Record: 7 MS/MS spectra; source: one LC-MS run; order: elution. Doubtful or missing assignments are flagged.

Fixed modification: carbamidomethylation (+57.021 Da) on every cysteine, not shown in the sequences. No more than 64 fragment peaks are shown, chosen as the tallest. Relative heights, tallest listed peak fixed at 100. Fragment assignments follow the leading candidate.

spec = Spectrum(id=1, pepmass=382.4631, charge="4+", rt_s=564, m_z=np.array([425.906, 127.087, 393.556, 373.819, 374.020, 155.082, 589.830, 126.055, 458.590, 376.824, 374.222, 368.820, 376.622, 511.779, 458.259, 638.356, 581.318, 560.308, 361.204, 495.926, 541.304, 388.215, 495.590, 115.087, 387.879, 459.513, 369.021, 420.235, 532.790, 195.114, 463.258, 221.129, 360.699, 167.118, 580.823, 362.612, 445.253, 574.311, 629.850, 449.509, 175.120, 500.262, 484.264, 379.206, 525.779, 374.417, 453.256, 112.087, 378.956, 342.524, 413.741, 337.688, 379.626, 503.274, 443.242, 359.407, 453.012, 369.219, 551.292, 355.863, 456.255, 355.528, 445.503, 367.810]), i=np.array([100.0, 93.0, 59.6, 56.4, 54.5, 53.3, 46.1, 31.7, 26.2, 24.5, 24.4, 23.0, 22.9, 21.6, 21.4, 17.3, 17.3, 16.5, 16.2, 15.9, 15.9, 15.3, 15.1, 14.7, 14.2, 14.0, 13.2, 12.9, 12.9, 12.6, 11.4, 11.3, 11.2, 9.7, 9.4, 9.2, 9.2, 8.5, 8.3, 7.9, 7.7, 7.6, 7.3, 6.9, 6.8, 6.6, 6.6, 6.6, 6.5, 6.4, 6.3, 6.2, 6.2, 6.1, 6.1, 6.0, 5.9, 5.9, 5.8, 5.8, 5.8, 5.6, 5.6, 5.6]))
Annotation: y1 +R 175.120, y7^2 337.688, y11^2 541.304, y11^3 361.204, y12^2 +P 589.830, y12^3 393.556, y13^2 +P 638.356, y13^3 425.906, y14^3 +P 458.259, b2 +GP 155.082, b11^2 484.264, y11-NH3^2 532.790, y12-H2O^2 580.823, y12-NH3^2 581.318, a2 127.087, int(PP-CO) 167.118, int(PP) 195.114, imm(R-NH3) 112.087, y14^3 iso1 458.590
Suggested sequence: GPPPPPPGRGGR[+28.0313]GGSR, probability 0.30; or something unlisted, probability 0.70
Precursor neutral mass: 1525.823 Da

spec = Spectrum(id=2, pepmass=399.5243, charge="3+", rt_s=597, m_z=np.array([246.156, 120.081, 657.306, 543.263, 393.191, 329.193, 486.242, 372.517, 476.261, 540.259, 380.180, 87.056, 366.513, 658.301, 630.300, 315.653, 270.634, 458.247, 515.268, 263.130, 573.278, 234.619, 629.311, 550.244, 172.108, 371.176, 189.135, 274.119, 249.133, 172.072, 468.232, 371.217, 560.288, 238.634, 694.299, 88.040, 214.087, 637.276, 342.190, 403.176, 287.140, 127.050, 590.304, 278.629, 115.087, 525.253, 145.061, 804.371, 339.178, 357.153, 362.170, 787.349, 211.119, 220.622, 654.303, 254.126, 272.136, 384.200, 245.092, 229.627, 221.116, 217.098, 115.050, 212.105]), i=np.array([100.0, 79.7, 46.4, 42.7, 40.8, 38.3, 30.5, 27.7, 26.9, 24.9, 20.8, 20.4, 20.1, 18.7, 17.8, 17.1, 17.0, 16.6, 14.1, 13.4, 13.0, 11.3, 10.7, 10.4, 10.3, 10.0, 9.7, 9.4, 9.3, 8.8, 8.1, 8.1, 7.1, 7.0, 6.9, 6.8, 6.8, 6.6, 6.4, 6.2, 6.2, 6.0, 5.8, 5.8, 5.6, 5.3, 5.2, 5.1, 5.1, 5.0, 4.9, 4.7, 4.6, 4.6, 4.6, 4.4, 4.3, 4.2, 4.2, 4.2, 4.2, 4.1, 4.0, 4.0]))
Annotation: y1 +R[+14.0157] 189.135, y2 +G 246.156, y3 +M[+15.9949] 393.191, y4 +F 540.259, y4^2 270.634, y5 +N 654.303, b4 342.190, b6 +GS 486.242, b7 +G 543.263, b7^2 272.136, b8 +N 657.306, b9 +F 804.371, y1-NH3 172.108, y3-CH4SO 329.193, y4-CH4SO 476.261, y4-CH4SO^2 238.634, y5-CH4SO 590.304, y5-NH3 637.276, y6-NH3 694.299, b2-NH3 211.119, b6-H2O 468.232, b6-H2O^2 234.619, b7-H2O 525.253, b7-H2O^2 263.130, b9-NH3 787.349, a6 458.247, a7 515.268, a8 629.311, int(GG) 115.050, int(GS-H2O) 127.050, int(GS) 145.061, int(GN) 172.072, imm(N) 87.056, imm(F) 120.081
Suggested sequence: GR[+14.0157]GGGSGNFM[+15.9949]GR[+14.0157], probability 0.85; or something unlisted, probability 0.15
Share of listed intensity explained: 70%
Backbone bonds with an ion: 7 of 11
Precursor neutral mass: 1195.551 Da

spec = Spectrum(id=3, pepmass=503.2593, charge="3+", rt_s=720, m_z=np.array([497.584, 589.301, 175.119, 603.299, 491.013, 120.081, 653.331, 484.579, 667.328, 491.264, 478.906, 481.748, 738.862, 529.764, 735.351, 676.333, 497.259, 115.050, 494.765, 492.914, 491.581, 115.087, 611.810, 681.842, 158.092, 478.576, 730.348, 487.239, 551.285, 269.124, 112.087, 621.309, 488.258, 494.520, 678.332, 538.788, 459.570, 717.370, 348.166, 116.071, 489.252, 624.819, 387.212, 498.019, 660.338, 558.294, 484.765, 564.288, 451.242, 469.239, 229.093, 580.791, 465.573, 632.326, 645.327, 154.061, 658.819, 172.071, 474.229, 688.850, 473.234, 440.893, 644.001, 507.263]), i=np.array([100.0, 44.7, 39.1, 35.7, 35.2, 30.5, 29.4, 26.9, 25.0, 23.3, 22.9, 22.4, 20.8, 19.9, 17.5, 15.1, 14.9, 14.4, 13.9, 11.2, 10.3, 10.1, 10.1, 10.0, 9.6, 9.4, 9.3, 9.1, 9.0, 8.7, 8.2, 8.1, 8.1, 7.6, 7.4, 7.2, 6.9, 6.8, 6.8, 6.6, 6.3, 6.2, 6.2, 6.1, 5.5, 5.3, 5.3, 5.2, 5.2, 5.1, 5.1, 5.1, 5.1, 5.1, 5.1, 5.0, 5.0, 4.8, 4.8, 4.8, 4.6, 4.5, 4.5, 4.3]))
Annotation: y1 +R 175.119, y4 +GFQ 507.263, y5 +G 564.288, y6 +G 621.309, y7 +G 678.332, y8 +G 735.351, y10^2 +GR[+14.0157] 481.748, b2 +GG 115.050, b3 +G 172.071, b4 +G 229.093, b7 +FR[+14.0157]G 603.299, b8^2 +R[+14.0157] 387.212, b13^2 529.764, b15^2 +FQ 667.328, y1-NH3 158.092, y10-NH3^2 473.234, y11-NH3^2 558.294, y13-NH3^2 660.338, y14-NH3^2 688.850, b3-H2O 154.061, b15-NH3^2 658.819, parent-H2O^3 497.259, parent-NH3^3 497.584, imm(R-NH3) 112.087, imm(F) 120.081
Suggested sequence: GGGGFR[+14.0157]GR[+14.0157]GGGGGFQR, probability 0.85; or something unlisted, probability 0.15
Share of listed intensity explained: 48%
Backbone bonds with an ion: 12 of 15
Precursor neutral mass: 1506.756 Da

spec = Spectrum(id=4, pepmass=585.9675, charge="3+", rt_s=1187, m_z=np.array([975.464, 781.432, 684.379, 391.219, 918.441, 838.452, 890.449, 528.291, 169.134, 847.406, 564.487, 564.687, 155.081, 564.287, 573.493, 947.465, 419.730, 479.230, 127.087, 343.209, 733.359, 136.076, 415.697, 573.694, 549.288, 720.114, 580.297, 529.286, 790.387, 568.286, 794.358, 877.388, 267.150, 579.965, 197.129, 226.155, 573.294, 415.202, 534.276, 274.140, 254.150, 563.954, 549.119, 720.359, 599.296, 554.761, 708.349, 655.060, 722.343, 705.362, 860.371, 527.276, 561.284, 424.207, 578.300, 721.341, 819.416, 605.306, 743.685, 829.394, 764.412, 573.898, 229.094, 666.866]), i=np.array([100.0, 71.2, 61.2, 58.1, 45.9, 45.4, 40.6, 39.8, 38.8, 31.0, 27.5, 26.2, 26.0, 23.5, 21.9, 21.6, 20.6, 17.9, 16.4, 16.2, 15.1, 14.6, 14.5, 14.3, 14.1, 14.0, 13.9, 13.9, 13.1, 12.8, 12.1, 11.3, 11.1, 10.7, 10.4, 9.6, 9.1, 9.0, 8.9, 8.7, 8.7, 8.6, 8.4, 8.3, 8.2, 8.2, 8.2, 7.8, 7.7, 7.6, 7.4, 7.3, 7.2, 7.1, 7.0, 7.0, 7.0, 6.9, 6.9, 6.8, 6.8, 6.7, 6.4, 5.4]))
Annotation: y3 +GPR[+14.0157] 343.209, y5 +GQ 528.291, y7 +VG 684.379, y8 +P 781.432, y8^2 391.219, y9 +G 838.452, y9^2 419.730, b5 605.306, b6 +Q 733.359, b7 +G 790.387, b8 +G 847.406, b8^2 424.207, b9 +A 918.441, b10 +G 975.464, y6-NH3 568.286, y8-NH3 764.412, y17-NH3^2 819.416, b8-H2O 829.394, b8-H2O^2 415.202, b8-NH3^2 415.697, b10-H2O^2 479.230, a9 890.449, a10 947.465, parent-H2O^3 579.965, parent-NH3^3 580.297, int(GP-CO) 127.087, int(GP) 155.081, int(PV-CO) 169.134, int(PV) 197.129, int(GPV) 254.150
Suggested sequence: TER[+14.0157]FGQGGAGPVGGQGPR[+14.0157], probability 0.80; or something unlisted, probability 0.20
Precursor neutral mass: 1754.881 Da

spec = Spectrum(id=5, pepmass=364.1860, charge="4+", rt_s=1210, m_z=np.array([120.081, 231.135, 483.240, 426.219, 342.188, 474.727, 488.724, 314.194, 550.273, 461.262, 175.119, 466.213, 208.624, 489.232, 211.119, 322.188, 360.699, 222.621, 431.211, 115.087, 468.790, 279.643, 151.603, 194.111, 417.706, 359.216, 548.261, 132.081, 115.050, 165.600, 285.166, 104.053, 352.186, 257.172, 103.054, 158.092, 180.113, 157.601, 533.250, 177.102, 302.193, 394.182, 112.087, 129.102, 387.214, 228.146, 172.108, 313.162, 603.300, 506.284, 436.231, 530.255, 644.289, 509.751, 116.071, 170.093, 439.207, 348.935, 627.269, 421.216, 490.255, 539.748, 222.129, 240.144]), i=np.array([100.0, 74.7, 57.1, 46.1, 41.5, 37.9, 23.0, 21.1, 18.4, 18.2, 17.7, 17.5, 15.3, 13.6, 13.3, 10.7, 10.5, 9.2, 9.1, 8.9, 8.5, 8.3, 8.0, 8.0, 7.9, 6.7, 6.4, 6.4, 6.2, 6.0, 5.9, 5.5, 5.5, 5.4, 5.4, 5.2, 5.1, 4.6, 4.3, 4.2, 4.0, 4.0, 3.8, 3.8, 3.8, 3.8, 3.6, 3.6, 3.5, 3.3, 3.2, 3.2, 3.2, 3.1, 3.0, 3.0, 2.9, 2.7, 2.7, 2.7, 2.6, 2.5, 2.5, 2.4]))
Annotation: y1 +R 175.119, y2 +F 322.188, y3 +N 436.231, y5 +GG 550.273, y6^2 +R[+14.0157] 360.699, y7^2 +M 426.219, y8^2 +N 483.240, b2 +GR[+14.0157] 228.146, b3 +G 285.166, b4 +G 342.188, b6 +FN 603.300, b10^2 509.751, y1-NH3 158.092, y5-NH3 533.250, y6-NH3^2 352.186, y7-NH3^2 417.706, y8-NH3^2 474.727, y9-NH3^2 548.261, b2-NH3 211.119, a3 257.172, a4 314.194, int(GG) 115.050, imm(M) 104.053, imm(R-NH3) 112.087, imm(F) 120.081
Suggested sequence: GR[+14.0157]GGFNMR[+14.0157]GGNFR, probability 0.90
Share of listed intensity explained: 58%
Backbone bonds with an ion: 10 of 12
Precursor neutral mass: 1452.715 Da

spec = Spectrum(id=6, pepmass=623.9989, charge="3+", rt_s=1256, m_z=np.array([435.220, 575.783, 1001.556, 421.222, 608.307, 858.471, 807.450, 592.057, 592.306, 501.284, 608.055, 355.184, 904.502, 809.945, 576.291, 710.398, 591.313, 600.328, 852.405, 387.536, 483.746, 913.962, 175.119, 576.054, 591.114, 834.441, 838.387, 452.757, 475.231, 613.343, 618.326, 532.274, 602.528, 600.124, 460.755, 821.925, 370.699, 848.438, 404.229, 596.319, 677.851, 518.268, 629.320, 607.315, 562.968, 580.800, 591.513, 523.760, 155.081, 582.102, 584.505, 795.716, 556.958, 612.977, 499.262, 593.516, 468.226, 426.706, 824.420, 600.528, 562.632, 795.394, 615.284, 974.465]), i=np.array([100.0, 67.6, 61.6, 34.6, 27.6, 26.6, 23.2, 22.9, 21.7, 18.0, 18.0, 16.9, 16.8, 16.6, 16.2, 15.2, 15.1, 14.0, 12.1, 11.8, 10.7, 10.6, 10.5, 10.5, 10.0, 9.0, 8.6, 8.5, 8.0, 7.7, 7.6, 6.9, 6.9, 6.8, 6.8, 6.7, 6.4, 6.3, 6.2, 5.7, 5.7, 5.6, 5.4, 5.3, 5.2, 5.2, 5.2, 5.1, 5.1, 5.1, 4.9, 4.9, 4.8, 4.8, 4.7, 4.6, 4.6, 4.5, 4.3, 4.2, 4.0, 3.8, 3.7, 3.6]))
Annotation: y1 +R 175.119, y5 613.343, y6 +P 710.398, y7 +P 807.450, y7^2 404.229, y8 +P 904.502, y8^2 452.757, y9 +P 1001.556, y9^2 501.284, y16^2 821.925, b8^2 370.699, b9^2 +E 435.220, b10^2 +P 483.746, b11^2 +P 532.274, b12^2 +P 580.800, b13^2 +P 629.320, b14^2 +P 677.851, b17^2 +PPF 848.438, y4-NH3 499.262, y5-NH3 596.319, b9-NH3 852.405, b9-NH3^2 426.706, b10-NH3^2 475.231, b11-NH3^2 523.760, parent-NH3^3 618.326
Suggested sequence: GR[+14.0157]GGR[+14.0157]GGNEPPPPPPPFR, probability 0.85; or something unlisted, probability 0.15
Share of listed intensity explained: 44%
Backbone bonds with an ion: 9 of 17
Precursor neutral mass: 1868.975 Da

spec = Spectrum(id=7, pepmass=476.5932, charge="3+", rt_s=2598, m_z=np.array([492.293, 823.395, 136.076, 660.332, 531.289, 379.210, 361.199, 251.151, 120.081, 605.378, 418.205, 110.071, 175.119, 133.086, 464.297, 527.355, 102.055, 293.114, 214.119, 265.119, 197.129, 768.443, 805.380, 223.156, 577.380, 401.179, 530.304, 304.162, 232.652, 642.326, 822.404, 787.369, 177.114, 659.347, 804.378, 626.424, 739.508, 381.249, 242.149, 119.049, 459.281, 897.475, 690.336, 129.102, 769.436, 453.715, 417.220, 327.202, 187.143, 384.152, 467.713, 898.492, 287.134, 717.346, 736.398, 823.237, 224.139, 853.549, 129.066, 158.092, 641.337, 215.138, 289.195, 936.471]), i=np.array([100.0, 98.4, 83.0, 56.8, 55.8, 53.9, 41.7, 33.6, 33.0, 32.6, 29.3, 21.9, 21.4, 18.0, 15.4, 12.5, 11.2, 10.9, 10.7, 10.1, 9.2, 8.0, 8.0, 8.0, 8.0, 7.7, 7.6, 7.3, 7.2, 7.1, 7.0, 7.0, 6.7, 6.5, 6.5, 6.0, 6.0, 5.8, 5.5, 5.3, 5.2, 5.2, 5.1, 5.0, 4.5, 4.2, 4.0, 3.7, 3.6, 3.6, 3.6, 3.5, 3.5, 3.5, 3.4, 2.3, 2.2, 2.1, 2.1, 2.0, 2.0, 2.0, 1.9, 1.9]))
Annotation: y1 +R 175.119, y2 +Q[+0.9840] 304.162, y3 +N 418.205, y4 +I 531.289, y5 +E 660.332, y6 +Y 823.395, y7 +I 936.471, b2 +HL 251.151, b3 +Q 379.210, b4 +I 492.293, b5 +I 605.378, b6 +Y 768.443, b7 +E 897.475, y1-NH3 158.092, y2-NH3 287.134, y3-NH3 401.179, y5-H2O 642.326, y6-H2O 805.380, b3-H2O 361.199, a2 223.156, a4 464.297, a5 577.380, int(LQ) 242.149, int(YE-CO) 265.119, int(YE) 293.114, imm(E) 102.055, imm(H) 110.071, imm(Y) 136.076
Suggested sequence: HLQIIYEINQ[+0.9840]R, probability 0.99
Share of listed intensity explained: 77%
Backbone bonds with an ion: 9 of 10
Precursor neutral mass: 1426.758 Da

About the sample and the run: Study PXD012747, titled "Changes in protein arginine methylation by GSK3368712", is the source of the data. Organism of origin: Homo sapiens. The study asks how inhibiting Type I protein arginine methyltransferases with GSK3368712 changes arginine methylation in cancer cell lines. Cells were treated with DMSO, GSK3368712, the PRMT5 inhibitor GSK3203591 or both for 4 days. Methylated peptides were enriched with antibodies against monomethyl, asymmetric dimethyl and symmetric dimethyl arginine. Proteolysis was carried out with trypsin. For these spectra the fragmentation method was HCD.